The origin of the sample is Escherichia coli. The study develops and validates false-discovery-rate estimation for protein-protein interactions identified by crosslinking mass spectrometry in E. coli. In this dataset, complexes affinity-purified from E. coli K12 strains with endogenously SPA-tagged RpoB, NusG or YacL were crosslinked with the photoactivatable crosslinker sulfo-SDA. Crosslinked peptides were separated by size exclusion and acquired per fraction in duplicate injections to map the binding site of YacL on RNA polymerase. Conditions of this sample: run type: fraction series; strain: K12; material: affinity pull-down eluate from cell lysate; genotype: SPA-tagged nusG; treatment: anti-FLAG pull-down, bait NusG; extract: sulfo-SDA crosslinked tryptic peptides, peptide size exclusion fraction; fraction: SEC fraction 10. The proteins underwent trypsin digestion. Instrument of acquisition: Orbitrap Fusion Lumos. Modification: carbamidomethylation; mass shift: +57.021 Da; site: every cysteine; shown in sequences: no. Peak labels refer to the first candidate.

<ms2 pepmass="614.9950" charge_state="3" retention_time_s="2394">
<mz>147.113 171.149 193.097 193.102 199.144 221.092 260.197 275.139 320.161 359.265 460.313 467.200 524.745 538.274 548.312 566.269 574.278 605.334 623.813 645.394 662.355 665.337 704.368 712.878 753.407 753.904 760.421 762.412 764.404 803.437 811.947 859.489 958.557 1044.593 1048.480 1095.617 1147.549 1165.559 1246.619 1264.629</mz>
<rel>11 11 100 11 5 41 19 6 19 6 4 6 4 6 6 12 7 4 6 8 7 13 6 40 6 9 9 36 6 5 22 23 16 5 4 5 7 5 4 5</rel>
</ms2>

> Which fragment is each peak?
147.11 (y1 +K) | 260.20 (y2 +I) | 359.27 (y3 +V) | 460.31 (y4 +T) | 645.39 (y6 +NA) | 760.42 (y7 +D) | 859.49 (y8 +V) | 958.56 (y9 +V) | 1095.62 (y10 +H) | 548.31 (y10^2) | 605.33 (y11^2 +N) | 662.36 (y12^2 +N) | 712.88 (y13^2 +T) | 762.41 (y14^2 +V) | 811.95 (y15^2 +V) | 221.09 (b2 +GY) | 320.16 (b3 +V) | 704.37 (y13-NH3^2) | 753.41 (y14-H2O^2) | 753.90 (y14-NH3^2) | 803.44 (y15-NH3^2) | 193.10 (a2) | 171.15 (internal-VV-CO) | 199.14 (internal-VV) | 467.20 (internal-TNNH)

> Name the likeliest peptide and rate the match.
GYVVTNNHVVDNATVIK
Confidence: 0.99